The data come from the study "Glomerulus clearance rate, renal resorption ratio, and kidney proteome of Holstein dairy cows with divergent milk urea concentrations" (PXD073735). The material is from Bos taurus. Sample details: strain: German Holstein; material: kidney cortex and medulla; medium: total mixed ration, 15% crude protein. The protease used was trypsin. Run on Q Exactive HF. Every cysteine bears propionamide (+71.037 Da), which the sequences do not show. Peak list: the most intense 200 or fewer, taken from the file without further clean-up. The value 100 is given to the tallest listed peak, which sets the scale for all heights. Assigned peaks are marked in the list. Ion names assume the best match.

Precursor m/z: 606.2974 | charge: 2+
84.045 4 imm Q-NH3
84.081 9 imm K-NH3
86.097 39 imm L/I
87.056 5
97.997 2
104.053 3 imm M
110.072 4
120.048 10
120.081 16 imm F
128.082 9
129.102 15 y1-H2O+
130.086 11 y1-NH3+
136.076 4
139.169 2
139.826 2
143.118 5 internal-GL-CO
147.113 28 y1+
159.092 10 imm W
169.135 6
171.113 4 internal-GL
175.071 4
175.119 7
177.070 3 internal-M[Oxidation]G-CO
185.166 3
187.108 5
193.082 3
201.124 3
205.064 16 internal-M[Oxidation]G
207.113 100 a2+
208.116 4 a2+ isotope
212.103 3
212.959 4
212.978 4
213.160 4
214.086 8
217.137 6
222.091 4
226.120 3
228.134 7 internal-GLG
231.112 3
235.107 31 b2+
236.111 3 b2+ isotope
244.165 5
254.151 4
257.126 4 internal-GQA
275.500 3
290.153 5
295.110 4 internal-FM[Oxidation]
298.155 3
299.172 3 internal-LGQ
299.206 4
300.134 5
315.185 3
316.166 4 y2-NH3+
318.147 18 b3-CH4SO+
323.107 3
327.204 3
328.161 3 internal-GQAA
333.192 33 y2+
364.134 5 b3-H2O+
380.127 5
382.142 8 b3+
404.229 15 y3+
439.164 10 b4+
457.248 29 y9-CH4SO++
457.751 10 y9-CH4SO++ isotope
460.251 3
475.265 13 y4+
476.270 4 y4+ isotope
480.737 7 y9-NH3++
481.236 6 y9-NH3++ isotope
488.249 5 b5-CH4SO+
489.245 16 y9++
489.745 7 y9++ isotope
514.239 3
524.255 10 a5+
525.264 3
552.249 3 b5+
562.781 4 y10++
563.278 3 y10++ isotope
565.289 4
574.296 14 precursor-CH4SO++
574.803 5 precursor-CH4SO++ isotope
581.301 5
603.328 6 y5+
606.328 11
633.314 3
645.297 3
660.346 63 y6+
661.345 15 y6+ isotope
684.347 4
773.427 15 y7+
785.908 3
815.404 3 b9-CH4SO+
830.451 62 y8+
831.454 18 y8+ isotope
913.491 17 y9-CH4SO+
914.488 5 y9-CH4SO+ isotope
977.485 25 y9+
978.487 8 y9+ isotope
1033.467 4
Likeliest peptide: SFM[Oxidation]GLGQAAWK
Reliability: very strong
Lower-ranked matches: none
Modifications: oxidation on M3 | Molecular formula: C55H82N14O15S | Theoretical neutral mass: 1210.5805 Da | Mass error: -0.2 ppm | Share of listed intensity explained: 80% | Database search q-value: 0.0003 | Source protein: Fumarylacetoacetase (FAH, A5PKH3) | Position in protein: 69-79 | Observed mass: 1210.580 Da